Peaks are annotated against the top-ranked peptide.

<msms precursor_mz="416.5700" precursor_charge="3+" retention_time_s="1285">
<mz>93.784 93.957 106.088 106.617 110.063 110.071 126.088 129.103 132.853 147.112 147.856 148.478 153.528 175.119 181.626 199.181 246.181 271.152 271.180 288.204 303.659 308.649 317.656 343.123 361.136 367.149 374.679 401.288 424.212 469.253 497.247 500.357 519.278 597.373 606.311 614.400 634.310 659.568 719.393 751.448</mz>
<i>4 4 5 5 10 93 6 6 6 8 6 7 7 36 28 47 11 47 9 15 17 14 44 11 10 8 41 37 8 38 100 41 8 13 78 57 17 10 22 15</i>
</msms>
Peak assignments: 175.12 (y1) | 288.20 (y2) | 401.29 (y3) | 500.36 (y4) | 614.40 (y5) | 271.15 (b2) | 497.25 (b4) | 634.31 (b5) | 317.66 (b5++) | 374.68 (b6++) | 424.21 (b7++) | 271.18 (y2-NH3) | 597.37 (y5-NH3) | 308.65 (b5-H2O++) | 469.25 (a4) | 606.31 (a5) | 110.07 (imm. H)
Candidate: RNPEHNVLLR (confidence 0.99)
Modifications: none
Chemical formula: C53H90N20O15
Monoisotopic mass: 1246.6895 Da
Precursor mass error: -1.0 ppm
Share of listed intensity explained: 73%
Backbone bonds with an ion: 7 of 9
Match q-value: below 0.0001
Order not shown by the fragments: R1-N2, P3-E4

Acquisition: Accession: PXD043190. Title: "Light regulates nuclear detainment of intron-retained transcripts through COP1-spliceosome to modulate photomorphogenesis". The sample under study is from Arabidopsis thaliana. Sample conditions: genotype: DCS1 overexpression (YFP tag); treatment: immunoprecipitation bait DCS1 (YFP tag). Peptides were generated by digestion with trypsin. Instrument used: Orbitrap Fusion. Fragmentation used: HCD.